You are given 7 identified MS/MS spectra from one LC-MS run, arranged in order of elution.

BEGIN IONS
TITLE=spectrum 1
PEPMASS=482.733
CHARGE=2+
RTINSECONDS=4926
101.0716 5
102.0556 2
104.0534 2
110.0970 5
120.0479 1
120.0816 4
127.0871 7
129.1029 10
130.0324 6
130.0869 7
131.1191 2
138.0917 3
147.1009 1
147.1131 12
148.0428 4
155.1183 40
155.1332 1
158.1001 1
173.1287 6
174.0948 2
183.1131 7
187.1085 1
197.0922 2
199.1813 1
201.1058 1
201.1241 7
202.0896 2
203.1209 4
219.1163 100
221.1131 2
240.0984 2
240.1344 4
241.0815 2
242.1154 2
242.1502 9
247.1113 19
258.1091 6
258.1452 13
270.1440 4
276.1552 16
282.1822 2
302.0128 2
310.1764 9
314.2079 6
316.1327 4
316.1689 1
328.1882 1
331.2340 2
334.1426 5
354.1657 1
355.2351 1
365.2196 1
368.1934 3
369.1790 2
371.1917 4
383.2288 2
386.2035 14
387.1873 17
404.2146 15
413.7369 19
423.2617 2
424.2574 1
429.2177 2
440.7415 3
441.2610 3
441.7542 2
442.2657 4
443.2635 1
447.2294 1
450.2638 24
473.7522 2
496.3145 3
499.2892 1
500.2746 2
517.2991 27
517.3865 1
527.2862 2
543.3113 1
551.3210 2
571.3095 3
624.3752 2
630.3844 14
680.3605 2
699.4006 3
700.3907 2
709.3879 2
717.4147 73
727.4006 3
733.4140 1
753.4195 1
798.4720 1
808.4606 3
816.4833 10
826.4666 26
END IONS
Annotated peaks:
* 147.1131 = y1
* 310.1764 = y2
* 354.1657 = y5++
* 258.1452 = b2
* 387.1873 = b3
* 129.1029 = y1-H2O
* 130.0869 = y1-NH3
* 240.1344 = b2-H2O
* 369.1790 = b3-H2O
* 102.0556 = immonium E
* 104.0534 = immonium M
Possible sequences:
#1 KEEMHYK (90%)
Apparently also in the isolation window: M(ox)VSLLQEK/2 at m/z 482.26, with b2 247.1113, y2 276.1552, b3 334.1426, y3 404.2146, b4 447.2294, y4 517.2991, y5 630.3844, y6 717.4147, y7 816.4833

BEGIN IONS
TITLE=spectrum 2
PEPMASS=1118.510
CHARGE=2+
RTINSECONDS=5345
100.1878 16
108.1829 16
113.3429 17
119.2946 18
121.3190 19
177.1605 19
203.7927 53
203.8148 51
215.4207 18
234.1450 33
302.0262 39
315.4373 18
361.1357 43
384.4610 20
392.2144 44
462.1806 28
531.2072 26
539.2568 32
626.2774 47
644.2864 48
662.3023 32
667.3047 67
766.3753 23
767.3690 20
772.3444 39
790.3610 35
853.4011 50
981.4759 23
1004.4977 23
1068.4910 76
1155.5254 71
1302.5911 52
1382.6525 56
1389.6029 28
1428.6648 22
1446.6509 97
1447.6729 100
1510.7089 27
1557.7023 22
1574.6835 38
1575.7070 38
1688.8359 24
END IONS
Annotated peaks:
* 234.1450 = y2
* 392.2144 = y4
* 539.2568 = y5
* 667.3047 = y6
* 766.3753 = y7
* 853.4011 = y8
* 981.4759 = y9
* 1068.4910 = y10
* 1155.5254 = y11
* 1302.5911 = y12
* 1446.6509 = y14
* 1574.6835 = y15
* 361.1357 = b4
* 462.1806 = b5
* 662.3023 = b7
* 790.3610 = b8
* 1004.4977 = y10-CH4SO
* 1382.6525 = y14-CH4SO
* 1428.6648 = y14-H2O
* 1510.7089 = y15-CH4SO
* 1557.7023 = y15-NH3
* 531.2072 = b6-H2O
* 644.2864 = b7-H2O
* 772.3444 = b8-H2O
Possible sequences:
#1 TSGDTSLQGSFSSQSVQM(ox)SASK (99%)

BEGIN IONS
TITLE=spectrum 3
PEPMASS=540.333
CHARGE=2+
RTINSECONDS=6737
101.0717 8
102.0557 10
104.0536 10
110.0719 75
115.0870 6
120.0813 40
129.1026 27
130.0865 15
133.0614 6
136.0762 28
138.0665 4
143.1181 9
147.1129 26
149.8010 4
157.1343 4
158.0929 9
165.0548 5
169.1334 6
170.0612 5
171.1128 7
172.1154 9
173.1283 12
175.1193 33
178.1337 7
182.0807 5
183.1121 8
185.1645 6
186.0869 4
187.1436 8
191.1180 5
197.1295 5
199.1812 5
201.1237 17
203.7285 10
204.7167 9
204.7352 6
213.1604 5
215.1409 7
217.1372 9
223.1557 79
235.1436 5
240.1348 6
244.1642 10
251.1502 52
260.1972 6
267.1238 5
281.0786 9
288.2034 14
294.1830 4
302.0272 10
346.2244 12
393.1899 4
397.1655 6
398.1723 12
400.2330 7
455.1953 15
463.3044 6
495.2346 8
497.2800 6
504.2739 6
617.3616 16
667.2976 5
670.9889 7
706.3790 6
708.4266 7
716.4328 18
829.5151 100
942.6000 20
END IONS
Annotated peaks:
* 175.1193 = y1
* 288.2034 = y2
* 504.2739 = y4
* 617.3616 = y5
* 716.4328 = y6
* 829.5151 = y7
* 942.6000 = y8
* 251.1502 = b2
* 463.3044 = b4
* 158.0929 = y1-NH3
* 346.2244 = b3-H2O
* 223.1557 = a2
* 173.1283 = int LS-CO
* 183.1121 = int LS-H2O
* 185.1645 = int LV-CO
* 201.1237 = int LS
* 213.1604 = int LV
* 102.0557 = immonium E
* 110.0719 = immonium H
Possible sequences:
#1 HILVLSELR (99%)

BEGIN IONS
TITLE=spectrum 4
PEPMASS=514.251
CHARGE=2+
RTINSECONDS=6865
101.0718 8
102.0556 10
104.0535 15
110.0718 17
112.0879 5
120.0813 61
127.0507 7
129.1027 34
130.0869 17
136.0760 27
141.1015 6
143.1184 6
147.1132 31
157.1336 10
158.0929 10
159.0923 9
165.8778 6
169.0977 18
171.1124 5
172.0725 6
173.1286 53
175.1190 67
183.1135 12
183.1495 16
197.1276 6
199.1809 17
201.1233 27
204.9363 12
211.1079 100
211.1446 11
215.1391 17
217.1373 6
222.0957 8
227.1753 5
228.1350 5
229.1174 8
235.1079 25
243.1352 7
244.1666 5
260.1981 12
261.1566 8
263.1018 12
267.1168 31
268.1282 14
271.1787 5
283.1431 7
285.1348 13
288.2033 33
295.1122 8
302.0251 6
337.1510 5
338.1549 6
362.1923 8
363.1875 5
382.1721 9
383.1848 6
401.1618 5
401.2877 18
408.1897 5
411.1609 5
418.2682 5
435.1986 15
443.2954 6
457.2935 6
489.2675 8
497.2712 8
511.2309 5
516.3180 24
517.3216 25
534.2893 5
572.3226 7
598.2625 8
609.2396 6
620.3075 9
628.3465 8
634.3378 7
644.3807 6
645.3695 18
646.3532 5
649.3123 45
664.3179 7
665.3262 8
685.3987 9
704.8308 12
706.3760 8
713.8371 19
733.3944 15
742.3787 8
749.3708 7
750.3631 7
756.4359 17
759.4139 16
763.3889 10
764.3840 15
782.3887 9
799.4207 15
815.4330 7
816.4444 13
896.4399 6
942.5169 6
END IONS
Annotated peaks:
* 147.1132 = y1
* 261.1566 = y2
* 489.2675 = y4
* 620.3075 = y5
* 733.3944 = y6
* 295.1122 = b2
* 129.1027 = y1-H2O
* 130.0869 = y1-NH3
* 267.1168 = a2
* 104.0535 = immonium M
* 136.0760 = immonium Y
Possible sequences:
#1 MYLMLDNK (90%)

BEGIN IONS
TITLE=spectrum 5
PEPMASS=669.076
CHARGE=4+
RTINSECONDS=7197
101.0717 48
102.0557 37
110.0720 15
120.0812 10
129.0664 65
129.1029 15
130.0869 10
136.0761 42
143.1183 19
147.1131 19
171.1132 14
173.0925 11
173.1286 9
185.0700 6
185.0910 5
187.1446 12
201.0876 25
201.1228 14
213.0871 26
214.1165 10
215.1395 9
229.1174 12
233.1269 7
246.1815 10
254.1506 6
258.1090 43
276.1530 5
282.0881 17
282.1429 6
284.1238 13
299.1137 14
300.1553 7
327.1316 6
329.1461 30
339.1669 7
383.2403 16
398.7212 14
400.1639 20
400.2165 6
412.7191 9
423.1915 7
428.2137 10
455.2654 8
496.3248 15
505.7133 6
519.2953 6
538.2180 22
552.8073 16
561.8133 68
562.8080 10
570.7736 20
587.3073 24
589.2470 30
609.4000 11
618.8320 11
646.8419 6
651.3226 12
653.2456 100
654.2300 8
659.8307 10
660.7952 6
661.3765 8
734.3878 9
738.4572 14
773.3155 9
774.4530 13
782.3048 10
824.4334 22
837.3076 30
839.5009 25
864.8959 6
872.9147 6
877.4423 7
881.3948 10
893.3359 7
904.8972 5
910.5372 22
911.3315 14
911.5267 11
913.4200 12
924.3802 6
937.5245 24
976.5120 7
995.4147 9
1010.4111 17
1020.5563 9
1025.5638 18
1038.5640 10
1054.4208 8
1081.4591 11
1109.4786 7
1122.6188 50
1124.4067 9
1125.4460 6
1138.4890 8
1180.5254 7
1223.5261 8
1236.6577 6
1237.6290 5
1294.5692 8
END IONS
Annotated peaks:
* 147.1131 = y1
* 246.1815 = y2
* 383.2403 = y3
* 496.3248 = y4
* 738.4572 = y6
* 839.5009 = y7
* 910.5372 = y8
* 1025.5638 = y9
* 1122.6188 = y10
* 561.8133 = y10++
* 1236.6577 = y11
* 618.8320 = y11++
* 129.0664 = b2
* 258.1090 = b3
* 329.1461 = b4
* 428.2137 = b5
* 129.1029 = y1-H2O
* 130.0869 = y1-NH3
* 552.8073 = y10-H2O++
* 101.0717 = a2
* 400.2165 = a5
* 282.1429 = int EAV-H2O
* 284.1238 = int PDA
* 300.1553 = int EAV
* 327.1316 = int NPD
* 102.0557 = immonium E
* 110.0720 = immonium H
Possible sequences:
#1 GAEAVEAGDHQSGEVNPDATEILHVK (99%)

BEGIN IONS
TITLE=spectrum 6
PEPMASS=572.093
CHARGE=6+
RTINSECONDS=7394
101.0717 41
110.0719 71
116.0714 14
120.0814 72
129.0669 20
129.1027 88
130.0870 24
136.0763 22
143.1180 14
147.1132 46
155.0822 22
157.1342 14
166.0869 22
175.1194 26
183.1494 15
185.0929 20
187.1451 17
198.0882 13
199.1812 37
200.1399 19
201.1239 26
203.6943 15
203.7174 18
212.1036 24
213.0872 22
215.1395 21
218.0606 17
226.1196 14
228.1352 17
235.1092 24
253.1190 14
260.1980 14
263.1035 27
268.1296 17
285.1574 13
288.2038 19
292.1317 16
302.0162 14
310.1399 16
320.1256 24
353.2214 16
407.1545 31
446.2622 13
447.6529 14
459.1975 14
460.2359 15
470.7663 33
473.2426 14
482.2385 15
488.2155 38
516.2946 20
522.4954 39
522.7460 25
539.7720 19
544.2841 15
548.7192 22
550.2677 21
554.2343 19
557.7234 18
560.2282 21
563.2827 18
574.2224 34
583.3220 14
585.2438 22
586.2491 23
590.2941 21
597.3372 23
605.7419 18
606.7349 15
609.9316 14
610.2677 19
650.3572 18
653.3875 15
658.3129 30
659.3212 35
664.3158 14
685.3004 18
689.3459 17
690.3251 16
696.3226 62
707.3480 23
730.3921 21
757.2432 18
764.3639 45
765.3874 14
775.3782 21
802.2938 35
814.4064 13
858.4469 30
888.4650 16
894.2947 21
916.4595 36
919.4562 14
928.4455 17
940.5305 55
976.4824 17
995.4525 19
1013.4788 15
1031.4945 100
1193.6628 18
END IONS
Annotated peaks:
* 147.1132 = y1
* 260.1980 = y2
* 446.2622 = y4
* 583.3220 = y5
* 730.3921 = y6
* 940.5305 = y8
* 470.7663 = y8++
* 1193.6628 = y11
* 597.3372 = y11++
* 814.4064 = y14++
* 995.4525 = y17++
* 696.3226 = y18+++
* 218.0606 = b2
* 802.2938 = b7
* 557.7234 = b10++
* 129.1027 = y1-H2O
* 130.0870 = y1-NH3
* 548.7192 = b10-H2O++
* 605.7419 = b11-H2O++
* 757.2432 = int PDSC(cam)C(cam)H
* 101.0717 = immonium Q
* 110.0719 = immonium H
* 120.0814 = immonium F
Possible sequences:
#1 GC(cam)GQHFDPNTNLPDSC(cam)C(cam)HHPGVPIFHDALK (90%)

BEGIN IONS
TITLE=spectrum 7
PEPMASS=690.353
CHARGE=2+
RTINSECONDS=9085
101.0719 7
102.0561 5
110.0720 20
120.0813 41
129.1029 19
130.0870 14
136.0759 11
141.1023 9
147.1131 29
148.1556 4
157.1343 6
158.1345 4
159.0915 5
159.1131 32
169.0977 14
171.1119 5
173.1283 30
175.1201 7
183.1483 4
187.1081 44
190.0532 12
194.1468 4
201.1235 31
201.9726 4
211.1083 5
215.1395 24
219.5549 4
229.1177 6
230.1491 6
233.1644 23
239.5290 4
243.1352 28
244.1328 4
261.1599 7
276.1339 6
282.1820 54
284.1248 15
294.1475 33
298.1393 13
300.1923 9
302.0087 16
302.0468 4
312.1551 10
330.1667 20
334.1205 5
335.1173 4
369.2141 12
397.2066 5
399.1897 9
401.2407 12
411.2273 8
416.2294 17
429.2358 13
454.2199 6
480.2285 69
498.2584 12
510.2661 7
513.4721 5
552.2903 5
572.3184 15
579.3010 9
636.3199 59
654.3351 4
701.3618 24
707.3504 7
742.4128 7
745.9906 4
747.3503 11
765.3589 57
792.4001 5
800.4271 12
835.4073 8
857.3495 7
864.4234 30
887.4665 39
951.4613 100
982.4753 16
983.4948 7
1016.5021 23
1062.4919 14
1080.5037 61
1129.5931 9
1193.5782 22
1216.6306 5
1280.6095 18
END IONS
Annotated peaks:
* 147.1131 = y1
* 294.1475 = y2
* 480.2285 = y3
* 579.3010 = y4
* 636.3199 = y5
* 765.3589 = y6
* 864.4234 = y7
* 951.4613 = y8
* 1080.5037 = y9
* 1193.5782 = y10
* 1280.6095 = y11
* 187.1081 = b2
* 300.1923 = b3
* 429.2358 = b4
* 129.1029 = y1-H2O
* 130.0870 = y1-NH3
* 230.1491 = y2-CH4SO
* 416.2294 = y3-CH4SO
* 572.3184 = y5-CH4SO
* 701.3618 = y6-CH4SO
* 747.3503 = y6-H2O
* 800.4271 = y7-CH4SO
* 887.4665 = y8-CH4SO
* 1016.5021 = y9-CH4SO
* 1062.4919 = y9-H2O
* 1129.5931 = y10-CH4SO
* 1216.6306 = y11-CH4SO
* 169.0977 = b2-H2O
* 282.1820 = b3-H2O
* 411.2273 = b4-H2O
* 498.2584 = b5-H2O
* 159.1131 = a2
* 401.2407 = a4
* 173.1283 = int SL-CO
* 201.1235 = int SL
* 211.1083 = int VE-H2O
* 215.1395 = int LE-CO
* 229.1177 = int VE
* 243.1352 = int LE
* 312.1551 = int SLE-H2O
* 330.1667 = int SLE
* 334.1205 = int WM(ox)
* 102.0561 = immonium E
* 159.0915 = immonium W
Possible sequences:
#1 VSLESVEGVWM(ox)K (90%)

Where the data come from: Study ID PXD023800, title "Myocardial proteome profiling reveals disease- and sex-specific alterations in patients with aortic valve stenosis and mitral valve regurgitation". The sample analysed here came from Homo sapiens. Left ventricular myocardial biopsies from patients with aortic valve stenosis, mitral valve regurgitation and healthy donor hearts were profiled by label-free proteomics to find disease- and sex-specific protein changes. Individual samples were measured on an Orbitrap Fusion, and a pooled reference peptide mix from all groups was measured on a Q Exactive HF-X. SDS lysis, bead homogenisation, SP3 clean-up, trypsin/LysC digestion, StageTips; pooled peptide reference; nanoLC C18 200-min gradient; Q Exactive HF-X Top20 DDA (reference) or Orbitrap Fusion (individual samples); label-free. Conditions of this sample: run type: pooled QC; method: Q Exactive HF-X, label-free data-dependent acquisition, unfractionated. The proteins were cleaved with trypsin. Precursors were fragmented using HCD.